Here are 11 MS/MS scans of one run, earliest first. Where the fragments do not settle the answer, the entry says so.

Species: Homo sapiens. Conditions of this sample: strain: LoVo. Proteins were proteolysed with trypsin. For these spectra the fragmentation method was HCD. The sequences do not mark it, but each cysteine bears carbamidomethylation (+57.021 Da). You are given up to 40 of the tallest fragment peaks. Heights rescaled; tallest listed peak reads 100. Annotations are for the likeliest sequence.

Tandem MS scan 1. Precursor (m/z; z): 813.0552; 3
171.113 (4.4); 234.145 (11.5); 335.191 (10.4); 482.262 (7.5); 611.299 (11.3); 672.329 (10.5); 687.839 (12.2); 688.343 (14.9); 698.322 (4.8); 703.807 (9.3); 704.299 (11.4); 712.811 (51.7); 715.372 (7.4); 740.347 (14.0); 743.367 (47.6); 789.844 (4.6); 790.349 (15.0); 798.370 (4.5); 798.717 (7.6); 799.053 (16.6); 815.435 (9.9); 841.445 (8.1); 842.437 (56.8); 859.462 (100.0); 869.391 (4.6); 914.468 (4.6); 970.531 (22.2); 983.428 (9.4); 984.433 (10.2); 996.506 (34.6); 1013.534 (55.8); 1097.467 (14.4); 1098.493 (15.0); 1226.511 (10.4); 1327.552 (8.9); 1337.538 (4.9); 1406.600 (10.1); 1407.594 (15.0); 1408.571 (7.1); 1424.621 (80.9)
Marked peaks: 234.145 (y2 +SK), 335.191 (y3 +T), 482.262 (y4 +F), 611.299 (y5 +E), 740.347 (y6 +E), 869.391 (y7 +E), 983.428 (y8 +N), 1097.467 (y9 +N), 1226.511 (y10 +E), 1327.552 (y11 +T), 1424.621 (y12 +P), 712.811 (y12 2+), 798.370 (y13 2+ +K[+43.0058]), 672.329 (b6), 743.367 (b7 +A), 842.437 (b8 +V), 1013.534 (b9 +K[+43.0058]), 1406.600 (y12-H2O), 1407.594 (y12-NH3), 703.807 (y12-H2O 2+), 704.299 (y12-NH3 2+), 789.844 (y13-NH3 2+), 996.506 (b9-NH3), 715.372 (a7), 171.113 (VA internal), 984.433 (y8 isotope)
Putative peptide: ADRETVAVK[+43.0058]PTENNEEEFTSK (confidence 99%)

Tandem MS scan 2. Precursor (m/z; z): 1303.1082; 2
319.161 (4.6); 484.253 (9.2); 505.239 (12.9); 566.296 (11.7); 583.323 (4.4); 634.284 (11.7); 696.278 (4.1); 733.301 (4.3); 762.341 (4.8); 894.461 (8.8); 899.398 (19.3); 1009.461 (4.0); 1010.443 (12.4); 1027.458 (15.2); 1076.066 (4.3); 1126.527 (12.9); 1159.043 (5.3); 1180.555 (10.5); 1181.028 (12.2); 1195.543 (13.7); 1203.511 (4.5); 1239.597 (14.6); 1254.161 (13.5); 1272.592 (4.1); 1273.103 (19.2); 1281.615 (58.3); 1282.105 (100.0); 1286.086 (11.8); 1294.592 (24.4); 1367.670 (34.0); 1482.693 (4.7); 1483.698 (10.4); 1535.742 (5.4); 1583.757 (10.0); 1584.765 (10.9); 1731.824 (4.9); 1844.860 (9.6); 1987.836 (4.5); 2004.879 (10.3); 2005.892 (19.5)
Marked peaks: 319.161 (y3 +DGK), 505.239 (y4 +W), 634.284 (y5 +E), 762.341 (y6 +Q), 899.398 (y7 +H), 1027.458 (y8 +Q), 1126.527 (y9 +V), 1239.597 (y10 +L), 1367.670 (y12 +GA), 1482.693 (y13 +D), 1583.757 (y14 +T), 1844.860 (y16 +NF), 2004.879 (y17 +C), 1009.461 (y8-H2O), 1010.443 (y8-NH3), 1987.836 (y17-NH3), 484.253 (b4-H2O), 583.323 (b5-H2O), 1294.592 (parent-NH3 2+), 1584.765 (y14 isotope), 2005.892 (y17 isotope)
Putative peptide: [+43.0058]-KTQTVCNFTDGALVQHQEWDGK (confidence 99%)

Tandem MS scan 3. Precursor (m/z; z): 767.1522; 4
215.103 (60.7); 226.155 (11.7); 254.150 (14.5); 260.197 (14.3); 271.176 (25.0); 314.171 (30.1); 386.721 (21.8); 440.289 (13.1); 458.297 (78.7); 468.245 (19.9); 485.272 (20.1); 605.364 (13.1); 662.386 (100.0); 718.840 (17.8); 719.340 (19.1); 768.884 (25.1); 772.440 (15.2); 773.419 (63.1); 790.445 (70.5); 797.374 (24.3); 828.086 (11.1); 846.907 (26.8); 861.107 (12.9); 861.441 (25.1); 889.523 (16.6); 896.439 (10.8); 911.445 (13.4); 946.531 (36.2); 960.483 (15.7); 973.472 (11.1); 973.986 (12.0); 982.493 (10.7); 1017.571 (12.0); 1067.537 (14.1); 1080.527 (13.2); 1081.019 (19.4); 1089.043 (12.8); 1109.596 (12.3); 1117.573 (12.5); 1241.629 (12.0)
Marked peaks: 260.197 (y2 +IK), 458.297 (y4 +PT), 605.364 (y5 +F), 662.386 (y6 +G), 790.445 (y7 +Q), 889.523 (y8 +V), 946.531 (y9 +G), 1109.596 (y10 +Y), 1241.629 (y24 2+), 828.086 (y24 3+), 861.107 (y25 3+ +V), 485.272 (b4), 1089.043 (b21 2+), 440.289 (y4-H2O), 772.440 (y7-H2O), 773.419 (y7-NH3), 386.721 (y7-H2O 2+), 468.245 (b4-NH3), 1080.527 (b21-NH3 2+), 215.103 (VD internal), 861.441 (y25 3+ isotope), 1081.019 (b21-NH3 2+ isotope)
Putative peptide: [+43.0058]-DVVKVGAVDADKHHSLGGQYGVQGFPTIK (confidence 80%); alternatively DVVK[+43.0058]VGAVDADKHHSLGGQYGVQGFPTIK (confidence 5%)
Too few site-determining ions to place the modification firmly.

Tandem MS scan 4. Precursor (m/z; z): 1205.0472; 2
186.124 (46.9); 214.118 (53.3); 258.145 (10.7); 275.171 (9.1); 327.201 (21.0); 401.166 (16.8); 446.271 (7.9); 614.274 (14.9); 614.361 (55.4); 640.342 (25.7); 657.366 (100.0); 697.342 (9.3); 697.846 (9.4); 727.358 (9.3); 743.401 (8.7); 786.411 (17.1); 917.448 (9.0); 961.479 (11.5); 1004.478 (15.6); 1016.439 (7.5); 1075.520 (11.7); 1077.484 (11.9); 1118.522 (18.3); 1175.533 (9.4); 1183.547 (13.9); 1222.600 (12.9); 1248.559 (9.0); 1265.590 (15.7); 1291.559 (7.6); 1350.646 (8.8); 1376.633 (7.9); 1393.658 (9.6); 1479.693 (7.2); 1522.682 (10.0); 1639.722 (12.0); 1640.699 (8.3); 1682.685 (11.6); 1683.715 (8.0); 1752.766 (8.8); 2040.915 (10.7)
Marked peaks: 275.171 (y2 +QK), 446.271 (y3 +K[+43.0058]), 657.366 (y5 +PN), 786.411 (y6 +E), 917.448 (y7 +M), 1004.478 (y8 +S), 1118.522 (y9 +N), 1265.590 (y10 +F), 1393.658 (y11 +Q), 1522.682 (y12 +E), 214.118 (b2 +NV), 327.201 (b3 +I), 614.274 (b6 +DGD), 727.358 (b7 +L), 1016.439 (b9 +CE), 1291.559 (b11 +QF), 258.145 (y2-NH3), 640.342 (y5-NH3), 1248.559 (y10-NH3), 1376.633 (y11-NH3), 186.124 (a2), 401.166 (IDGD internal)
Putative peptide: NVIDGDLCEQFNSMEPNK[+43.0058]QK (confidence 99%)

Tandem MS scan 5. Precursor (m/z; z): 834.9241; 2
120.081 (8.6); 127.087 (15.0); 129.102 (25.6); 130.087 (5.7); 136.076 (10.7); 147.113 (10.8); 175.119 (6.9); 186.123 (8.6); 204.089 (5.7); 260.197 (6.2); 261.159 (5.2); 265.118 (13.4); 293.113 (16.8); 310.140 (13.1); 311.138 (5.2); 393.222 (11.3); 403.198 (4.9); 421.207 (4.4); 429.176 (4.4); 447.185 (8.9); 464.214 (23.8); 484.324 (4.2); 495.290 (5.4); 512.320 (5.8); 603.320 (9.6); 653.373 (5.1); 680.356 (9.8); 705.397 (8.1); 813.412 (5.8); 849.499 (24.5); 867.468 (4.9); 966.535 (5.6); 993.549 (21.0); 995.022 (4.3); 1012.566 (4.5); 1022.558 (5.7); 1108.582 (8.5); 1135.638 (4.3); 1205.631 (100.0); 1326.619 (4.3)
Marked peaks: 175.119 (y1 +R), 393.222 (y3 +AF), 653.373 (y5 +FI), 849.499 (y7 +PV), 993.549 (y9 +GS), 1108.582 (y10 +D), 1205.631 (y11 +P), 603.320 (y11 2+), 464.214 (b3 +[+43.0058]-YEK), 447.185 (b3-NH3), 261.159 (FI internal), 120.081 (imm F), 136.076 (imm Y)
Putative peptide: [+43.0058]-YEKPDGSPVFIAFR (confidence 98%)

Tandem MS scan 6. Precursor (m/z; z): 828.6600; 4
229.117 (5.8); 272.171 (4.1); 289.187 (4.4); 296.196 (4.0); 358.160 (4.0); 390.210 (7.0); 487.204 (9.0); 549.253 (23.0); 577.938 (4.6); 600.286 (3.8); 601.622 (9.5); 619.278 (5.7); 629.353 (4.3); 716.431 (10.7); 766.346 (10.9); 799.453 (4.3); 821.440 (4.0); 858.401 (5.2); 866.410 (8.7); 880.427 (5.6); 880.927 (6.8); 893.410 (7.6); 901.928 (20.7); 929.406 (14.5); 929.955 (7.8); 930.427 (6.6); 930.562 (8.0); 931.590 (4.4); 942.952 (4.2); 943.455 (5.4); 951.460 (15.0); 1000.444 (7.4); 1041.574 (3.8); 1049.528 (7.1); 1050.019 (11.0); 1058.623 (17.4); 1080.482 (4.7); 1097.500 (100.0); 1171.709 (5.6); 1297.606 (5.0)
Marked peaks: 390.210 (y3 +SQR), 619.278 (y5 +ND), 766.346 (y6 +F), 929.406 (y7 +Y), 1000.444 (y8 +A), 1097.500 (y9 +P), 549.253 (y9 2+), 1297.606 (y11 +TV), 866.410 (b15 2+), 577.938 (b15 3+), 901.928 (b16 2+ +A), 601.622 (b16 3+), 951.460 (b17 2+ +V), 1080.482 (y9-NH3), 358.160 (b6-H2O 2+), 893.410 (b16-NH3 2+), 942.952 (b17-NH3 2+), 1049.528 (b19-H2O 2+), 1050.019 (b19-NH3 2+), 943.455 (b17-NH3 2+ isotope)
Putative peptide: [+43.0058]-MKETAENYLGHTAKNAVITVPAYFNDSQR (confidence 90%)

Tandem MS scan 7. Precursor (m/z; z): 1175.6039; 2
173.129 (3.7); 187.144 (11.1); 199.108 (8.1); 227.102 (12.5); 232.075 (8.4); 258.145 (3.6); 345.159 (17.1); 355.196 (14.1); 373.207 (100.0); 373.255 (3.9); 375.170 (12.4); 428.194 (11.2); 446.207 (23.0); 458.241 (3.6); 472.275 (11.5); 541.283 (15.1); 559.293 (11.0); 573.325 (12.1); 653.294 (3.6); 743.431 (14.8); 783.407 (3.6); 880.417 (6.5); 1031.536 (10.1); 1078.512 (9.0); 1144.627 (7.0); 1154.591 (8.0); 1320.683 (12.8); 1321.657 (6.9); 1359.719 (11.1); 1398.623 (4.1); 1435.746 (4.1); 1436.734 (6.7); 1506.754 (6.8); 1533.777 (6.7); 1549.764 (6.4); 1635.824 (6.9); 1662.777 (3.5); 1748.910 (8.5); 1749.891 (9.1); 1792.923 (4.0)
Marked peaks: 373.207 (y3 +PEK), 472.275 (y4 +V), 573.325 (y5 +T), 743.431 (y7 +GI), 1144.627 (y10 +TEK[+43.0058]), 1435.746 (y12 +YQ), 375.170 (b3 +TIC), 446.207 (b4 +A), 559.293 (b5 +I), 1078.512 (b9), 258.145 (y2-H2O), 355.196 (y3-H2O), 428.194 (b4-H2O), 541.283 (b5-H2O), 783.407 (b7-H2O), 187.144 (a2), 199.108 (PE-CO internal), 227.102 (PE internal), 232.075 (CA internal), 345.159 (ICA internal), 458.241 (ICAI internal)
Putative peptide: TICAILENYQTEK[+43.0058]GITVPEK (confidence 99%)

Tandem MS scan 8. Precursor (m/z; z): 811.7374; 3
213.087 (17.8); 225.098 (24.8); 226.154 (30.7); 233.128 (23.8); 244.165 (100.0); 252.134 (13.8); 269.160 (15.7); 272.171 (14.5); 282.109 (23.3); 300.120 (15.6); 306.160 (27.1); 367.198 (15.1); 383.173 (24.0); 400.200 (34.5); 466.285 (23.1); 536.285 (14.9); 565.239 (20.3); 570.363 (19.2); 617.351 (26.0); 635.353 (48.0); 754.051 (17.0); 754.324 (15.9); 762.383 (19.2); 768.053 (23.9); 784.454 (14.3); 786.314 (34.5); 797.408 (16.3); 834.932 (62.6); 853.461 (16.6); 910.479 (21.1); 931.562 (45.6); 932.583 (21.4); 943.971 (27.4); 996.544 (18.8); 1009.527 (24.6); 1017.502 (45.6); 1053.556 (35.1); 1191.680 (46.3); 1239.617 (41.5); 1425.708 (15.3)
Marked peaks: 244.165 (y2 +PK), 570.363 (y5 +VNL), 784.454 (y7 +VD), 996.544 (y9 +PD), 1053.556 (y10 +G), 1239.617 (y12 +GE), 834.932 (y16 2+), 943.971 (y18 2+ +SM), 1017.502 (y19 2+ +F), 400.200 (b3 +[+43.0058]-MPK), 383.173 (b6 2+ +FSM), 226.154 (y2-H2O)
Putative peptide: [+43.0058]-MPKFSMPGFKGEGPDVDVNLPK (confidence 90%)
Probably mixed in: HSPTLVPTATKPDAVQPDSLPYPQYLAVIK, 4+, precursor 812.44. Ions: 225.098 (b2), 536.285 (b5), 635.353 (b6), 931.562 (y8), 1191.680 (y10)

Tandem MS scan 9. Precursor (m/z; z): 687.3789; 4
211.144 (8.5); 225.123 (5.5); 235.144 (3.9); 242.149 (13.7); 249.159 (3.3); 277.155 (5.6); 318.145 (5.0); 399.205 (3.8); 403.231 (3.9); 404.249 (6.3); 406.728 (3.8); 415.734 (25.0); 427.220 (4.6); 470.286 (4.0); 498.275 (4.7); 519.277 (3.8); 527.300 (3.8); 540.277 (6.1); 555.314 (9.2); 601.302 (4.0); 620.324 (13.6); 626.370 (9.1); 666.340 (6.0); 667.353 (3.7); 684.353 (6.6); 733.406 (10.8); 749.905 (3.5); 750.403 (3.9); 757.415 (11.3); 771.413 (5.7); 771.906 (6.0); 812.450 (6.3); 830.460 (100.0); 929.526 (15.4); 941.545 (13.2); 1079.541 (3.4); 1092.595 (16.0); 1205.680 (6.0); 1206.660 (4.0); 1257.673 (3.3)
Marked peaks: 404.249 (y3 +KEK), 519.277 (y4 +D), 620.324 (y5 +T), 733.406 (y6 +L), 830.460 (y7 +P), 415.734 (y7 2+), 929.526 (y8 +V), 1092.595 (y9 +Y), 1205.680 (y10 +I), 498.275 (y13 3+ +MGV), 771.413 (b14 2+), 812.450 (y7-H2O), 406.728 (y7-H2O 2+), 684.353 (b12-H2O 2+), 211.144 (PL internal), 249.159 (IY-CO internal), 277.155 (IY internal), 399.205 (PLMG internal), 427.220 (PLTD internal), 555.314 (PLTDK internal)
Putative peptide: [+43.0058]-LQDGSIKMKPLMGVIYVPLTDKEK (confidence 90%)

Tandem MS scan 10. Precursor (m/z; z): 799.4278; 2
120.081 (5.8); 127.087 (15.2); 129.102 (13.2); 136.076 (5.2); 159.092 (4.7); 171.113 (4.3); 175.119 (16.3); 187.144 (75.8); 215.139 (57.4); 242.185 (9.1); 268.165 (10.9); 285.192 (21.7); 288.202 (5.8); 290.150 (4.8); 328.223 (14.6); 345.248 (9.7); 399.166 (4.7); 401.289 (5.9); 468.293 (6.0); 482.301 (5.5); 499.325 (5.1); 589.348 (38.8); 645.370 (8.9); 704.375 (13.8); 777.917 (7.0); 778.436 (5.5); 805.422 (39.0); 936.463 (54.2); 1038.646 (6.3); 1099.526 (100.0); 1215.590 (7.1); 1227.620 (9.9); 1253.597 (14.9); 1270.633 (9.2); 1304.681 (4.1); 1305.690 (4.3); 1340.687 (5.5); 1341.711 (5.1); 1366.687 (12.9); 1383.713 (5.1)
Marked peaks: 175.119 (y1 +R), 288.202 (y2 +L), 401.289 (y3 +L), 589.348 (y5 +GM), 704.375 (y6 +D), 805.422 (y7 +T), 936.463 (y8 +M), 1099.526 (y9 +Y), 1270.633 (y10 +K[+43.0058]), 1383.713 (y11 +L), 215.139 (b2 +TI), 328.223 (b3 +L), 499.325 (b4 +K[+43.0058]), 1253.597 (y10-NH3), 1366.687 (y11-NH3), 482.301 (b4-NH3), 187.144 (a2), 285.192 (LK[+43.0058] internal), 136.076 (imm Y)
Putative peptide: TILK[+43.0058]YMTDGMLLR (confidence 95%)

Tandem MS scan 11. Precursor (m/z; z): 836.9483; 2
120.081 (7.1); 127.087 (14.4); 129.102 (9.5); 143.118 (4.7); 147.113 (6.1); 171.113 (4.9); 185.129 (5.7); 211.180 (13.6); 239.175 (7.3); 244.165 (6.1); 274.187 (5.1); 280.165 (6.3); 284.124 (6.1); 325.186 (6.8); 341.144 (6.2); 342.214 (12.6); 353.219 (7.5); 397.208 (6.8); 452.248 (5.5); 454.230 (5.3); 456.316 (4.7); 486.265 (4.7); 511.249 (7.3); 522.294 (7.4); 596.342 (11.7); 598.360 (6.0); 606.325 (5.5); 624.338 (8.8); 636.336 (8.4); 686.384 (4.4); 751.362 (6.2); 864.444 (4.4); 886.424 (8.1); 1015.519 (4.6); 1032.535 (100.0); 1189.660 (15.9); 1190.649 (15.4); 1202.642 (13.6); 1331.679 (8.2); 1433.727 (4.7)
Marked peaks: 147.113 (y1 +K), 522.294 (y4 +FLD), 636.336 (y5 +N), 751.362 (y6 +D), 864.444 (y7 +L), 1032.535 (y9 +PA), 1202.642 (y11 +GI), 1331.679 (y12 +E), 342.214 (b3 +[+43.0058]-GLK), 129.102 (y1-H2O), 1015.519 (y9-NH3), 325.186 (b3-NH3), 454.230 (b4-NH3), 511.249 (b5-NH3), 624.338 (b6-NH3), 143.118 (GI-CO internal), 171.113 (GI internal), 185.129 (AL internal), 397.208 (EGIP internal), 120.081 (imm F)
Putative peptide: [+43.0058]-GLKEGIPALDNFLDK (confidence 99%)